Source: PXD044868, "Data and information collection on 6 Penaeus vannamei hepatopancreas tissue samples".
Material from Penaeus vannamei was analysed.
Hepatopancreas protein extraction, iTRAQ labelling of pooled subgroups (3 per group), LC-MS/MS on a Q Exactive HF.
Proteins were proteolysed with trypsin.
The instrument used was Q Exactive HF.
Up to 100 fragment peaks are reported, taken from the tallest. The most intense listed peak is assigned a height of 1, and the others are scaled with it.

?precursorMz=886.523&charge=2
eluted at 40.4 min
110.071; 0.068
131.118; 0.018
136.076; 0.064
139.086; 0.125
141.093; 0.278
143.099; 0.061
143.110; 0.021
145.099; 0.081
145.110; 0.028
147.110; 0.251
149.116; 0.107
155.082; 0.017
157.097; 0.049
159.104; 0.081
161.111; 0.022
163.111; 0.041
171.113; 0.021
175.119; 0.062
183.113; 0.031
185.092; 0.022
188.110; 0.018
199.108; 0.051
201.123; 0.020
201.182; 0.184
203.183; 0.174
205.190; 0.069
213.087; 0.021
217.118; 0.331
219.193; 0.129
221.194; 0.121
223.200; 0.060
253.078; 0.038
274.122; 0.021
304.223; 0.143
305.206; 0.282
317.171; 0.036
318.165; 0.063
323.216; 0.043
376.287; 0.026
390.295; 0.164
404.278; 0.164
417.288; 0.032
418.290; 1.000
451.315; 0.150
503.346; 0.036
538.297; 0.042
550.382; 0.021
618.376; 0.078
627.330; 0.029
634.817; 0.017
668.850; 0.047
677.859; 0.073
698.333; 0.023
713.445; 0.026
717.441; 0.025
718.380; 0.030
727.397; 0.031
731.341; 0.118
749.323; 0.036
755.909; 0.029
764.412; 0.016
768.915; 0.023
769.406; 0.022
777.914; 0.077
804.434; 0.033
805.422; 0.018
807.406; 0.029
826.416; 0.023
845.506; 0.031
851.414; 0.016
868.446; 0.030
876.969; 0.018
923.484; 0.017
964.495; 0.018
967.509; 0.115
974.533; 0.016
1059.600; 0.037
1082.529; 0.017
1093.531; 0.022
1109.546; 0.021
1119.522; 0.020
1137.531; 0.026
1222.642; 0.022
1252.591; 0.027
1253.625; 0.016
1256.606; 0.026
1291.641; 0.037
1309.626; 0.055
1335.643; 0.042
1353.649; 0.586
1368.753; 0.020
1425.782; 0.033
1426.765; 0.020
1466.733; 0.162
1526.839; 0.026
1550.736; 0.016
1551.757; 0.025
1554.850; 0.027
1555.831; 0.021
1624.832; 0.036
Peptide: [iTRAQ8plex]-VVDVQVDYVK[iTRAQ8plex] [90%]
Chemical formula: C67[13C]14H134N18[15N]2O23
Backbone bonds with an ion: 8 of 9
Source protein: Beta-1,3-glucan binding protein (C7M84_011250, A0A423T1V1)
Residues: 777-786
Species: Penaeus vannamei
Observed mass: 1771.031 Da
Fragment matches: Imm-Y = 136.08, a1 = 376.29, b1 = 404.28, y1 = 451.32, b2 = 503.35, y2 = 550.38, b3 = 618.38, y3 = 713.45, b4 = 717.44, b5 = 845.51, b7 = 1059.60, b8 = 1222.64, y9 = 1368.75